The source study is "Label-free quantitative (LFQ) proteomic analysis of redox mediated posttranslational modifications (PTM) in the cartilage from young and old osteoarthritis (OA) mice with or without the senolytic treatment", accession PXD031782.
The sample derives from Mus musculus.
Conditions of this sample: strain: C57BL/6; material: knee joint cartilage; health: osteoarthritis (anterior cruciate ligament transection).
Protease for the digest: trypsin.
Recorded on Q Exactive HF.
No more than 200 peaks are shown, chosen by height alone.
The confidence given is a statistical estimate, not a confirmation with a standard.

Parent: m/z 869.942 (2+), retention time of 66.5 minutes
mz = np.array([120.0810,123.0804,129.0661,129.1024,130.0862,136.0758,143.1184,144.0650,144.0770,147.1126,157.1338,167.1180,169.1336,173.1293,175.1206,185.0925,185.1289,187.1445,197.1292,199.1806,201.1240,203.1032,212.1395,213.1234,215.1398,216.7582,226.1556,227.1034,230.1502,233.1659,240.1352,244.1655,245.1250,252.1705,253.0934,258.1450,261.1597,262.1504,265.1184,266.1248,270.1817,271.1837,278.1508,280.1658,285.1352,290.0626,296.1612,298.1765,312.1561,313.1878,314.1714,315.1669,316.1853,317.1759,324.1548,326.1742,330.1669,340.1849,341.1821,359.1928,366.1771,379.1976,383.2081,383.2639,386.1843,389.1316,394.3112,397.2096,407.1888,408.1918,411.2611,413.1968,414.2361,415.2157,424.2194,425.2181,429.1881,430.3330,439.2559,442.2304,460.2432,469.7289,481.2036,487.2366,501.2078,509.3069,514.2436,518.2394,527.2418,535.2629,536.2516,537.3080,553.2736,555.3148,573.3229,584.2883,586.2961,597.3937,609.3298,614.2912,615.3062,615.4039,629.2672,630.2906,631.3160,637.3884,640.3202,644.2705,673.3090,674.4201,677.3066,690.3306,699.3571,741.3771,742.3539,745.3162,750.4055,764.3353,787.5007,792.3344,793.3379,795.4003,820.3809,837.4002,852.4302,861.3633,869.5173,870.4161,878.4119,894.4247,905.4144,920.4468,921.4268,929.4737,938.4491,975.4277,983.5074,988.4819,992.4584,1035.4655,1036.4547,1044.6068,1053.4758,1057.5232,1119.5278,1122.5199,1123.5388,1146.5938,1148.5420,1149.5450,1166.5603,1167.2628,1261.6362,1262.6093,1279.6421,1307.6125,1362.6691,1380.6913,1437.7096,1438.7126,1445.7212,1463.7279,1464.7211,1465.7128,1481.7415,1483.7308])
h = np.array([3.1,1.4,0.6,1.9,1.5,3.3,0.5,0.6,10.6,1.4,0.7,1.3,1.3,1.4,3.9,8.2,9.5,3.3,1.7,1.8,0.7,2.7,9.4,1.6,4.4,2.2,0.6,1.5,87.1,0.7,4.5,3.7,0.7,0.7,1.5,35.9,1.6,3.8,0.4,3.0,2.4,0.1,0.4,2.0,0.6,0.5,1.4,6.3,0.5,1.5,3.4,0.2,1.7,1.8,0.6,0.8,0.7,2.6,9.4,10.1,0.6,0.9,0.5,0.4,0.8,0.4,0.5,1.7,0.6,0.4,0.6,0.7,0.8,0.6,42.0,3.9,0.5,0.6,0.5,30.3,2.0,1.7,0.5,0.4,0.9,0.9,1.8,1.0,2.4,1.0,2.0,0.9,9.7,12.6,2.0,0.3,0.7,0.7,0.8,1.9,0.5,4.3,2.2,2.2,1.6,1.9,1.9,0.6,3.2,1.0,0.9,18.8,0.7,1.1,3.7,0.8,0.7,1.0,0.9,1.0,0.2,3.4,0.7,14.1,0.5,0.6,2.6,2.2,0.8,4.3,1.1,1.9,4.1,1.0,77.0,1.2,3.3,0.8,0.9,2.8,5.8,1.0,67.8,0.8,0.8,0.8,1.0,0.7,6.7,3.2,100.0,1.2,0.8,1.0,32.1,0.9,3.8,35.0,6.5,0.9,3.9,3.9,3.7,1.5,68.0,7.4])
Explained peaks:
- imm F, 120.0810
- imm Y, 136.0758
- y1, 175.1206
- int(TT-H2O), 185.0925
- int(IT-CO), 187.1445
- int(IT-H2O), 197.1292
- int(TT), 203.1032
- int(IT), 215.1398
- a2, 230.1502
- b2-H2O, 240.1352
- y2-NH3, 245.1250
- b2, 258.1450
- y2, 262.1504
- int(HQ), 266.1248
- int(FH), 285.1352
- int(ITT-H2O), 298.1765
- int(IDT-H2O), 312.1561
- int(ITT), 316.1853
- int(IDT), 330.1669
- b3-H2O, 341.1821
- b3, 359.1928
- int(TFH), 386.1843
- int(FHQ), 413.1968
- int(HQY), 429.1881
- b4-H2O, 442.2304
- b4, 460.2432
- y7++, 469.7289
- int(DTFH), 501.2078
- int(TFHQ), 514.2436
- y8-H2O++, 518.2394
- y8++, 527.2418
- y4-H2O, 535.2629
- y4-NH3, 536.2516
- y4, 553.2736
- b5-H2O, 555.3148
- b5, 573.3229
- y10-H2O++, 631.3160
- y10++, 640.3202
- y5-NH3, 673.3090
- y5, 690.3306
- y12++, 741.3771
- y6-NH3, 820.3809
- y6, 837.4002
- y7-H2O, 920.4468
- y7-NH3, 921.4268
- y7, 938.4491
- y8-H2O, 1035.4655
- y8-NH3, 1036.4547
- y8, 1053.4758
- y9-H2O, 1148.5420
- y9-H2O M+1, 1149.5450
- y9, 1166.5603
- y10-H2O, 1261.6362
- y10-NH3, 1262.6093
- y10, 1279.6421
- y11-H2O, 1362.6691
- y11, 1380.6913
- y12-H2O, 1463.7279
- y12-H2O M+1, 1464.7211
- y12-H2O M+2, 1465.7128
- y12, 1481.7415
Top candidate: [+57.0215]-SITTIIDTFHQYSR - leaning, 70%
Measured neutral mass: 1737.869 Da